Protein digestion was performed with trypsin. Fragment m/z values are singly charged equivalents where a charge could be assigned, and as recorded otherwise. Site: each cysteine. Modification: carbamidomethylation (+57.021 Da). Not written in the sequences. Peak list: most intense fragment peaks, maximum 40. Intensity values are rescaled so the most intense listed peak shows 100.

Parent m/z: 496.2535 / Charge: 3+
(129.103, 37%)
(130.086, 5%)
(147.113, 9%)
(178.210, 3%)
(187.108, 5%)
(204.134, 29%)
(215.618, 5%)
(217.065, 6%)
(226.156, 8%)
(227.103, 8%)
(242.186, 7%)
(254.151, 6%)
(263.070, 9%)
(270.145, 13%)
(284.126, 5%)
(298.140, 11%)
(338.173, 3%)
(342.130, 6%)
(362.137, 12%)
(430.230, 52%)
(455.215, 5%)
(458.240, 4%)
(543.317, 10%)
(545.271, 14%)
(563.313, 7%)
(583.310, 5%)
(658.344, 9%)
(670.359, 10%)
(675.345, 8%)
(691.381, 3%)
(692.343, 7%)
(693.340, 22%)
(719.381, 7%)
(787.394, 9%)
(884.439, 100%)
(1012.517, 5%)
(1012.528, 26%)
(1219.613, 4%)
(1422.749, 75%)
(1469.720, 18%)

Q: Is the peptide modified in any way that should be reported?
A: Yes, it has oxidation on M1.

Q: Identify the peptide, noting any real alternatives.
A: M(+15.99)DVIKPEDLPEGK
Certainty: 0.99
Lower-ranked matches: n/a

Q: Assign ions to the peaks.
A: 147.113 (y1) | 204.134 (y2) | 430.230 (y4) | 215.618 (y4++) | 543.317 (y5) | 658.344 (y6) | 787.394 (y7) | 884.439 (y8) | 1012.528 (y9) | 563.313 (y10++) | 670.359 (y12++) | 263.070 (b2) | 362.137 (b3) | 129.103 (y1-H2O) | 130.086 (y1-NH3) | 187.108 (y2-NH3) | 298.140 (b3-CH4SO) | 226.156 (int(KP)) | 227.103 (int(PE)) | 242.186 (int(IK)) | 284.126 (int(PEG)) | 342.130 (int(PED)) | 455.215 (int(PEDL))

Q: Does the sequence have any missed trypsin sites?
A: No missed sites.

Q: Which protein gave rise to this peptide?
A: Nucleolar GTP-binding protein 1 (LOC113504280, A0A7E5WPP8, Trichoplusia ni), residues 291 to 303 (not unique: other genes encoding it, 1).

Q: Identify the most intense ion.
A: The annotation at m/z 884.439 is y8, which stands for the last 8 residues (PEDLPEGK), charge 1+.